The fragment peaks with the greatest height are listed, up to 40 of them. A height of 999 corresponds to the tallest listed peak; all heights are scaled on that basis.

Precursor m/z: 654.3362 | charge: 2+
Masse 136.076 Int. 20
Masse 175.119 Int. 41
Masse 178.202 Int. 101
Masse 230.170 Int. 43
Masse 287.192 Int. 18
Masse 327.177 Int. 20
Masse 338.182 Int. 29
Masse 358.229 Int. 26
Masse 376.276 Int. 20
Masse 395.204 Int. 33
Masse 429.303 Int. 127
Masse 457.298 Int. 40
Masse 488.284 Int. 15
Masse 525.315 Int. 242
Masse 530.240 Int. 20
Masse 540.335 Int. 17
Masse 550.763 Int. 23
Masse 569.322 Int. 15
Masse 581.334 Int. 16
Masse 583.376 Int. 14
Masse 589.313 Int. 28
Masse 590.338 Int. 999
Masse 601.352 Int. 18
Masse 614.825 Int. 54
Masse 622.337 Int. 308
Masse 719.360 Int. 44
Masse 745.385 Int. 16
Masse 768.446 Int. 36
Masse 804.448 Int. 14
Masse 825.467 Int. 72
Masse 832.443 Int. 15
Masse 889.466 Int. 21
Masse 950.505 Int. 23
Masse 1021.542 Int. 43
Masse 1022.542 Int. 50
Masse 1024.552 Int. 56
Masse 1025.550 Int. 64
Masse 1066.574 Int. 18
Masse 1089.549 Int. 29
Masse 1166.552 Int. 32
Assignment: [TMT6plex]-GAVM[Oxidation]DLGPM[Oxidation]R (0.90)
Elemental formula: C51[13C]4H95N14[15N]O17S2
Theoretical neutral mass: 1306.6576 Da
Error: +0.2 ppm
Intensity explained: 39%
Bonds covered: 7 of 9
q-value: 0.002
Protein match: Pyridoxine-5'-phosphate oxidase (Pnpo, Q91XF0)
Taxon: Mus musculus
Order not shown by the fragments: M4-D5, P8-M9
Fragment matches: 175.119 y1 | 230.170 intact tag | 287.192 b1 | 358.229 b2 | 429.303 a3 | 457.298 b3 | 525.315 y5-64 | 540.335 b4-64 | 589.313 y5 | 622.337 p-64^2 | 719.360 b5 | 768.446 b6-64 | 804.448 a6 | 825.467 b7-64 | 832.443 b6 | 889.466 b7

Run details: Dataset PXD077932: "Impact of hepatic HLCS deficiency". The sample was taken from Mus musculus. Sample conditions: run type: fraction series; material: liver; genotype: Hlcs floxed; time: 24 h fasted; tmt mix: eGFP-injected control and iCre-injected Hlcs liver knockout; fraction: 21. Proteolysis: trypsin. Fragment spectra were generated by HCD and measured on Orbitrap Fusion Lumos.